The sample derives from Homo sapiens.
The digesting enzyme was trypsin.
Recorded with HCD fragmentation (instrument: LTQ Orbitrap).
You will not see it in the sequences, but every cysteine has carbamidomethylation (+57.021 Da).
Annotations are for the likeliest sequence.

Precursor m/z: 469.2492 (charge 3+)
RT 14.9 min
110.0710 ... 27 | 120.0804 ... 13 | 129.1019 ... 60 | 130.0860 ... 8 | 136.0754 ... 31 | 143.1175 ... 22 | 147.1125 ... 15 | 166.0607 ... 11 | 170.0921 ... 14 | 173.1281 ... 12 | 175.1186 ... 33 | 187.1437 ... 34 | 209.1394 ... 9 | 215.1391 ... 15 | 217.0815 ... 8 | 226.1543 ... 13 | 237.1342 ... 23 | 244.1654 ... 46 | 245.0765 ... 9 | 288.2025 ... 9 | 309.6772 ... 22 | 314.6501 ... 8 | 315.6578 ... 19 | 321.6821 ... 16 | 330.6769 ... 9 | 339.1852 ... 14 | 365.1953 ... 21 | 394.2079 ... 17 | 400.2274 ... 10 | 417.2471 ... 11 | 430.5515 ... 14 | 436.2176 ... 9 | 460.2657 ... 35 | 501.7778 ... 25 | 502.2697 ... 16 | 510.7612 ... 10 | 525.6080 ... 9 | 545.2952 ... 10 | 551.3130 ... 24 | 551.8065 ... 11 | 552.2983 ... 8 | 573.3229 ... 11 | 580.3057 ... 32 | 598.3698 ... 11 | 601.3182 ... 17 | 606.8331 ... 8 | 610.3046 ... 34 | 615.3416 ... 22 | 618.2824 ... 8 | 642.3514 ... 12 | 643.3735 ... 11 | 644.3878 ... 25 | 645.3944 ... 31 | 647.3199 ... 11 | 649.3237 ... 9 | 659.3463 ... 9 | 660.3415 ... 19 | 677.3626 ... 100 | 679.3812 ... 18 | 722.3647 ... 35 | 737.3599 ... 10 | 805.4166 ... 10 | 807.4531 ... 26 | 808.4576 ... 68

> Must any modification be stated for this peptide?
The answer is no.

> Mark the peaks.
110.0710 immonium H | 136.0754 immonium Y | 175.1186 y1 | 209.1394 a2 | 237.1342 b2 | 330.6769 y5-NH3++ | 339.1852 y5++ | 365.1953 b6++ | 394.2079 y6-H2O++ | 417.2471 y3 | 573.3229 a5 | 580.3057 y4 | 601.3182 b5 | 659.3463 y5-H2O | 660.3415 y5-NH3 | 677.3626 y5 | 805.4166 y6

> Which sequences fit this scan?
VHINHQPYLER [0.99]

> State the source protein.
Probable ATP-dependent RNA helicase DDX17 (DDX17, Q92841), residues 231 to 241.

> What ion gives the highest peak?
At m/z 677.3626: y5, corresponding to the last 5 residues (PYLER), charge 1+.